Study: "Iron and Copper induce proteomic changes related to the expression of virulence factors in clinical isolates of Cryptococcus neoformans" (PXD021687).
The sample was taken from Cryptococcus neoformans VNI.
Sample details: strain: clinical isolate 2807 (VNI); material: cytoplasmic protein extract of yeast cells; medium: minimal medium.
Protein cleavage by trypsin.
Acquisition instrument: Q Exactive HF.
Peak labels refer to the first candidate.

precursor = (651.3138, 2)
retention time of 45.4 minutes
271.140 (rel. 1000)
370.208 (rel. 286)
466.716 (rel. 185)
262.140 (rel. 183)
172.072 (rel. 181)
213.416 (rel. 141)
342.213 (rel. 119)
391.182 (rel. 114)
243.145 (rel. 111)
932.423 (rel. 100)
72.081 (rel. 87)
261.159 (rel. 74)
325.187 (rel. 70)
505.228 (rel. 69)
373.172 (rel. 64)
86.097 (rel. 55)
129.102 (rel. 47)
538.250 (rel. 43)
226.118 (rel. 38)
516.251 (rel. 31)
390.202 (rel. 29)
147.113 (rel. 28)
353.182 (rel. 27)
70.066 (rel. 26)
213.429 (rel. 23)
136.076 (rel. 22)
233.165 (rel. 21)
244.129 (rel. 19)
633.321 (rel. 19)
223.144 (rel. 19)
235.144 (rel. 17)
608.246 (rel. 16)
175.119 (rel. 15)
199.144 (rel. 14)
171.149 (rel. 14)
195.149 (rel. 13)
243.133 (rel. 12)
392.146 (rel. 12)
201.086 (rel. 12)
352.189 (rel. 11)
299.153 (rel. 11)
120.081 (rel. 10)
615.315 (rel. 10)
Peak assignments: 70.066 is immonium P | 72.081 is immonium V | 86.097 is immonium L/I | 171.149 is int VV-CO | 172.072 is b2 | 175.119 is y1 | 199.144 is int VV | 243.145 is a3 | 271.140 is b3 | 325.187 is int PGGI | 342.213 is a4 | 353.182 is b4-NH3 | 370.208 is b4 | 466.716 is y9^2 | 516.251 is y10^2 | 608.246 is y5 | 932.423 is y9
Assignment: GNVVPGGIC(cam)SGER, probability 0.90
PTMs: carbamidomethylation on C9
Formula: C52H88N18O19S
Monoisotopic mass: 1300.6194 Da
Intensity explained: 69%
Bond coverage: 5 of 12
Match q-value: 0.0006
Species: Cryptococcus neoformans
Precursor neutral mass: 1300.613 Da